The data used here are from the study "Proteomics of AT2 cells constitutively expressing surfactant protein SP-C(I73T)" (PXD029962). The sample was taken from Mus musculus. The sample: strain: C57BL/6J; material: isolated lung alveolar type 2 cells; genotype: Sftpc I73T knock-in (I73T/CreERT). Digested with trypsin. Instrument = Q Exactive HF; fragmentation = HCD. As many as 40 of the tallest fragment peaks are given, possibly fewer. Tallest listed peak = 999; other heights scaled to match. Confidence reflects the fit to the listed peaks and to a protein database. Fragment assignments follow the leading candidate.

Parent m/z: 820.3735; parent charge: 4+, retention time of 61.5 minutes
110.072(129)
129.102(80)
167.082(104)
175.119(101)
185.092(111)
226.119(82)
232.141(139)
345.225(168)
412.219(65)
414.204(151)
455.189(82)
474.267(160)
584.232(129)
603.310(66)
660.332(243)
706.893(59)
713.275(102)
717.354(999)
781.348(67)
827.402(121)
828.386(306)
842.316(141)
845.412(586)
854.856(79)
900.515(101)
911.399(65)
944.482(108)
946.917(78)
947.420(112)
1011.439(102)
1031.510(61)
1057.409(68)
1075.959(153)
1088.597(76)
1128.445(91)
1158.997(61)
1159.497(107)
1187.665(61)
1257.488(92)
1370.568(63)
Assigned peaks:
717.354 y(7)
845.412 y(8)
828.386 y(8)-NH3
660.332 y(6)
345.225 y(3)
474.267 y(4)
1075.959 b(19)^2
414.204 y(8)-H2O^2
842.316 b(7)
232.141 y(2)
110.072 H immonium
584.232 b(5)
827.402 y(8)-H2O
947.420 b(17)^2 M+1
185.092 PS internal
944.482 y(9)
1159.497 b(21)-NH3^2
167.082 PS-H2O internal
1011.439 b(18)^2
713.275 b(6)
175.119 y(1)
1257.488 b(11)
1128.445 b(10)
455.189 b(4)
854.856 b(15)^2
946.917 b(17)^2
1057.409 b(9)
603.310 y(5)
412.219 PSVQ internal
911.399 b(16)^2
1370.568 b(12)
1158.997 b(21)-H2O^2
1031.510 y(10)
Top hit: STEHEEESQAELSNHLAEEPSVQGGEELGR - firm, 99%
Elemental formula: C133H208N40O57; Precursor error: +1.3 ppm; Backbone bonds with an ion: 23 of 29; Taxon: Mus musculus; Observed mass: 3277.465 Da; Stretches of unproven order: S1-H4, S8-Q9, S13-H15